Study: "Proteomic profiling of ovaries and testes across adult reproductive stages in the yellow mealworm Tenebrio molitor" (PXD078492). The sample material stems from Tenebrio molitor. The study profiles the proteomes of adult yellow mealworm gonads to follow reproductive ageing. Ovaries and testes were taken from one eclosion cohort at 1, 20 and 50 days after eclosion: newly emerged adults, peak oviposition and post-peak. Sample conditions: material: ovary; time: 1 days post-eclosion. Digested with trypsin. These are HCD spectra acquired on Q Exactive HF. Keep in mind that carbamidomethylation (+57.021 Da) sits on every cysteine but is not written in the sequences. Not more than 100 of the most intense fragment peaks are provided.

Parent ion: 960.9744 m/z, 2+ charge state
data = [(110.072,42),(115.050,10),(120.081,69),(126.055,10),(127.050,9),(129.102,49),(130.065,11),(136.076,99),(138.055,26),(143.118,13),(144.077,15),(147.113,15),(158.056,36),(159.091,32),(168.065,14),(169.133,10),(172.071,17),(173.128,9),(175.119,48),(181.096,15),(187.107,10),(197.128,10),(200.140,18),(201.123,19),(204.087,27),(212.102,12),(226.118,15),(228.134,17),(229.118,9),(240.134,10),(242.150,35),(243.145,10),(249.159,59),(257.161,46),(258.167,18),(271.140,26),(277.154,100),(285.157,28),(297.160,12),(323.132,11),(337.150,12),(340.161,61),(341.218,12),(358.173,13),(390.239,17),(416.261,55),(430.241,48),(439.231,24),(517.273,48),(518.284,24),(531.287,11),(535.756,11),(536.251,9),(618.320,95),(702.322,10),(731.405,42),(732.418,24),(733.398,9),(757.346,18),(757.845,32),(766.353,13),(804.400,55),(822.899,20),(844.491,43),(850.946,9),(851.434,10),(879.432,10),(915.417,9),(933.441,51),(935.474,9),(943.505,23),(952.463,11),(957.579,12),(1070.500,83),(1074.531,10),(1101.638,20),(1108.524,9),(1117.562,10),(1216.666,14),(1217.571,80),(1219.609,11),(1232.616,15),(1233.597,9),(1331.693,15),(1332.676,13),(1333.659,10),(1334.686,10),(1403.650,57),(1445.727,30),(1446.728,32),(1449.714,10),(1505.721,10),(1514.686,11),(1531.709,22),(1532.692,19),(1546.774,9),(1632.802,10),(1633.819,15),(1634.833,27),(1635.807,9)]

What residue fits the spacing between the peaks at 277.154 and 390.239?
Taking the difference yields 113.085, in agreement with leucine or isoleucine (L/I), residue mass 113.084.

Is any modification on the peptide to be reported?
Nope.

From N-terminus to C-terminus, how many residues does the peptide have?
14 amino acid residues.

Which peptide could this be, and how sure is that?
{"YLIQWFHEWSDLQR": "99%"}

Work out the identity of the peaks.
175.12 is y1 +R | 416.26 is y3 +LQ | 531.29 is y4 +D | 618.32 is y5 +S | 804.40 is y6 +W | 933.44 is y7 +E | 1070.50 is y8 +H | 535.76 is y8++ | 1217.57 is y9 +F | 1403.65 is y10 +W | 702.32 is y10++ | 1531.71 is y11 +Q | 766.35 is y11++ | 822.90 is y12++ +I | 879.43 is y13++ +L | 277.15 is b2 +YL | 390.24 is b3 +I | 851.43 is b6 +QWF | 1514.69 is y11-NH3 | 757.35 is y11-H2O++ | 757.85 is y11-NH3++ | 249.16 is a2 | 952.46 is precursor-NH3++ | 201.12 is int. DL-CO | 229.12 is int. DL | 242.15 is int. IQ | 110.07 is immonium H | 120.08 is immonium F | 136.08 is immonium Y | 159.09 is immonium W

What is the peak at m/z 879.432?
Peak m/z 879.432 -> y13++: the last 13 residues (LIQWFHEWSDLQR), charge 2+.